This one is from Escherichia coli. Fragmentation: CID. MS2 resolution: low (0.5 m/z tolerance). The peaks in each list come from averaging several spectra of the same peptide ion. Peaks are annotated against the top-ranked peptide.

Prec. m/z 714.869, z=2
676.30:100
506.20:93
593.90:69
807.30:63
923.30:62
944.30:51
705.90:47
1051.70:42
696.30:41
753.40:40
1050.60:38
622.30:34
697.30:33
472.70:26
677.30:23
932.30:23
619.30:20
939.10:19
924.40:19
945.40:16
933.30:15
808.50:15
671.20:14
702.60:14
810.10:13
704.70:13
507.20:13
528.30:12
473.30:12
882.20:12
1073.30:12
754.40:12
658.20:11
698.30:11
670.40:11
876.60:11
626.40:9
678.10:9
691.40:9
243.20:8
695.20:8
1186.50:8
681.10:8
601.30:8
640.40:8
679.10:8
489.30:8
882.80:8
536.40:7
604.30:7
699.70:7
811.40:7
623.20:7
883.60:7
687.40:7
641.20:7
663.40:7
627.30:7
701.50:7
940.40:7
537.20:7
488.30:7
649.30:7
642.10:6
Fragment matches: [(676.30, "y6"), (506.20, "y4"), (593.90, "y10++"), (807.30, "y7"), (923.30, "b8"), (944.30, "y8"), (705.90, "prec-H2O++"), (753.40, "b6"), (622.30, "b5"), (472.70, "y8++"), (677.30, "y6 iso1"), (619.30, "y5"), (924.40, "b8 iso1"), (945.40, "y8 iso1"), (810.10, "b7"), (507.20, "y4 iso1"), (528.30, "y9-H2O++"), (1073.30, "y9"), (754.40, "b6 iso1"), (658.20, "y6-H2O or y11++"), (243.20, "b2"), (1186.50, "y10"), (601.30, "y5-H2O"), (489.30, "y4-NH3"), (604.30, "b5-H2O"), (623.20, "b5 iso1"), (488.30, "y4-H2O"), (649.30, "y11-H2O++")]
Assignment: LELEHMGLPFSR
How sure: almost certain
Molecular formula: C64H101N17O18S; Calculated monoisotopic mass: 1427.7231 Da; Order not shown by the fragments: L1-E2, P9-R12